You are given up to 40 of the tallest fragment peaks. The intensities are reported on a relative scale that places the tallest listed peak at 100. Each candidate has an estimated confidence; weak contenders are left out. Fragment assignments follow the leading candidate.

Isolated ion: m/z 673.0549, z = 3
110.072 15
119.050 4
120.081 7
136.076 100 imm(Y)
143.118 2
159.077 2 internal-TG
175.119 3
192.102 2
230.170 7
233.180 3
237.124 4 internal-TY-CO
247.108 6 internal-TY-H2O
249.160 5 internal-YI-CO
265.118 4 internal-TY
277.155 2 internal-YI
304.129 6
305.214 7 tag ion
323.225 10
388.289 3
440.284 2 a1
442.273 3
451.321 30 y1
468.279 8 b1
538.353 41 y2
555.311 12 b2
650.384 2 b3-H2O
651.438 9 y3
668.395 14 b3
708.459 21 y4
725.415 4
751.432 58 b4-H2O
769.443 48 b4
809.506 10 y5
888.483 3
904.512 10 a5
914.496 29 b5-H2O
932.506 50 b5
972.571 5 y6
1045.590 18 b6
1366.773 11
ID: (+304.21)-YSLTYIYTGLSK(+304.21)
Probability: 99%
PTMs: a TMTpro tag on the N-terminus and a TMTpro tag on K12
Elemental formula: C83[13C]14H151N15[15N]4O26
Precursor error: -0.0 ppm
Share of listed intensity explained: 86%
Bond coverage: 11 of 11
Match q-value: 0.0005
Precursor neutral mass: 2016.143 Da
Order not fixed by the main ion series: none

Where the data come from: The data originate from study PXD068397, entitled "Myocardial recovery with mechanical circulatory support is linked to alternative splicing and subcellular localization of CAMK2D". In terms of species, the sample is from Homo sapiens. The proteins underwent trypsin digestion. For these measurements the instrument was Q Exactive HF-X. Charge deconvolution was applied to those fragments whose charge was readable.